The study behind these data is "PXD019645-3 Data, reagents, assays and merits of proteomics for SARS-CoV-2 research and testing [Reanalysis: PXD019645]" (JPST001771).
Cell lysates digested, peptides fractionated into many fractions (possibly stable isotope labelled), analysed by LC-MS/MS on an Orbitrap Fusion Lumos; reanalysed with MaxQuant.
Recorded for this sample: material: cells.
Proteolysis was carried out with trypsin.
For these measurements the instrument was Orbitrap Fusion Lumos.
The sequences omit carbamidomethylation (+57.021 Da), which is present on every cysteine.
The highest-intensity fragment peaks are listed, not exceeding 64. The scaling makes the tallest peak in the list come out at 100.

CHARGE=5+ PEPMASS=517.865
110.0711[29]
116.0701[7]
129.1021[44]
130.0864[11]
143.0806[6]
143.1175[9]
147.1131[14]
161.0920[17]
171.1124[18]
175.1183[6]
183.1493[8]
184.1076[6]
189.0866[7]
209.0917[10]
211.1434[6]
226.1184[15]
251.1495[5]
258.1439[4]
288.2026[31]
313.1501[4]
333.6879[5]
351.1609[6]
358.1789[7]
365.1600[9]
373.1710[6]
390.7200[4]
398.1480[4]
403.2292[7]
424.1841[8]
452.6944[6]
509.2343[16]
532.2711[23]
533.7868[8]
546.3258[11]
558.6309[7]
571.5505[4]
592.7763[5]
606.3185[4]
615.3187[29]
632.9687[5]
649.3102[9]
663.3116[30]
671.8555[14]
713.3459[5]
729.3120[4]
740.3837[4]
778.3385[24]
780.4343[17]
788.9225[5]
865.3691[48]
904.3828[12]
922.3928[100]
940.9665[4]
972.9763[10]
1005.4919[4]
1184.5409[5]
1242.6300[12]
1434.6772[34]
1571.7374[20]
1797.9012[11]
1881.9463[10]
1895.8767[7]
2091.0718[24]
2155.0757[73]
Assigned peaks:
147.1131 → y1+ +K
546.3258 → y5+
780.4343 → y7+ +PH
390.7200 → y7++
1184.5409 → y10+ +DEC
592.7763 → y10++
649.3102 → y11++ +L
1434.6772 → y12+ +H
1571.7374 → y13+ +H
1797.9012 → y15+ +II
972.9763 → y16++ +M[+15.9949]
2155.0757 → y18+ +PL
1242.6300 → y21++ +SNK
189.0866 → b2+ +TS
129.1021 → y1-H2O+
130.0864 → y1-NH3+
333.6879 → y6-NH3++
2091.0718 → y18-CH4SO+
161.0920 → a2+
358.1789 → internal PLM[+15.9949]
110.0711 → immonium H
Candidate: TSNKPLM[+15.9949]IIHHLDECPHSQALK
How sure: 99%
Modified residues: oxidation on M7; Chemical formula: C111H181N33O34S2; Bond coverage: 12 of 21; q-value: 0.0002; Observed mass: 2584.289 Da
Another precursor seems to contribute: LGSDMEDLR (2+, m/z 518.24): b2+ 171.1124, y1+ 175.1183, b3+ 258.1439, y2+ 288.2026, b4+ 373.1710, y3+ 403.2292, y4+ 532.2711, y5+ 663.3116, y6+ 778.3385, y7+ 865.3691, y8+ 922.3928